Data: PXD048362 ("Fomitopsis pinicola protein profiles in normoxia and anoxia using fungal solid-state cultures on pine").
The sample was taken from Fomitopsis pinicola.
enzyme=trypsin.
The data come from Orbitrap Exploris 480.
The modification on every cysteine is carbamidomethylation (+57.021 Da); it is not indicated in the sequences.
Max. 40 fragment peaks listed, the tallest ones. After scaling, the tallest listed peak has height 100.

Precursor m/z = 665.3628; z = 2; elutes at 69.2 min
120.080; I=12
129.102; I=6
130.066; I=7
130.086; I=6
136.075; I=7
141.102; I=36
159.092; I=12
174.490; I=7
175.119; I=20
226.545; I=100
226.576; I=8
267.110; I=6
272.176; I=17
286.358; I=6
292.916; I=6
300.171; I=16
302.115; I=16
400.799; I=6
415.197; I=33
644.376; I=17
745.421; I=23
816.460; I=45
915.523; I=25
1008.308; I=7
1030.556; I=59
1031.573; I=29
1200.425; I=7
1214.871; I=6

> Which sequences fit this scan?
  IWDVATGALVER, 99%

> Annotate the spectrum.
159.092: W immonium
175.119: y1
272.176: a2
300.171: b2
302.115: int(WD)
415.197: b3
644.376: y6
745.421: y7
816.460: y8
915.523: y9
1030.556: y10